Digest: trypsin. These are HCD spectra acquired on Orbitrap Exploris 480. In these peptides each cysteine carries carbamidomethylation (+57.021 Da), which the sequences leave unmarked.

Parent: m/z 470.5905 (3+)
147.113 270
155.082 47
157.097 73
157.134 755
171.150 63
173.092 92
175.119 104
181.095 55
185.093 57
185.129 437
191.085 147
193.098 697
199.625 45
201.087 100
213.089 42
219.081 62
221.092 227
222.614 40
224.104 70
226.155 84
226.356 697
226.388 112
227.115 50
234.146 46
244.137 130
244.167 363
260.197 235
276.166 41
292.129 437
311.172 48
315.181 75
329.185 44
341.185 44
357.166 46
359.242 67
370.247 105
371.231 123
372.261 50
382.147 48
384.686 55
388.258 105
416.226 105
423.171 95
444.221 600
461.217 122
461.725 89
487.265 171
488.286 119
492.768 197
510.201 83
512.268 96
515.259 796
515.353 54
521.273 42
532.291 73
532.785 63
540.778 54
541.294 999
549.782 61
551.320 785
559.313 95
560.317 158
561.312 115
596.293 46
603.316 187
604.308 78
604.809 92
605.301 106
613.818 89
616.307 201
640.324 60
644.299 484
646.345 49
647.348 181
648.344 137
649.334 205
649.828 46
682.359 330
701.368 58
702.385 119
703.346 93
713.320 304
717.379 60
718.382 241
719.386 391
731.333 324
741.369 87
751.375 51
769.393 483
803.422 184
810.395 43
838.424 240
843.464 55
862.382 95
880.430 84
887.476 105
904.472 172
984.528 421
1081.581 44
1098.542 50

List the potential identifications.
LAGSPPGSGQWKPK (0.99)

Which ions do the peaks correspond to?
147.113 -> y1, 157.134 -> a2, 185.129 -> b2, 226.155 -> y2-H2O, 244.167 -> y2, 311.172 -> b4-H2O, 329.185 -> b4, 372.261 -> y3, 492.768 -> y9²⁺, 532.291 -> y10-H2O²⁺, 532.785 -> y10-NH3²⁺, 541.294 -> y10²⁺, 604.809 -> y12-NH3²⁺, 640.324 -> y13-NH3²⁺, 649.334 -> b8-H2O, 887.476 -> y8, 984.528 -> y9, 1081.581 -> y10
Probable second peptide in the scan: SRAEAESMYQIK (3+), giving 260.197 -> y2, 388.258 -> y3, 444.221 -> b4, 515.259 -> b5, 551.320 -> y4, 644.299 -> b6, 682.359 -> y5, 731.333 -> b7, 769.393 -> y6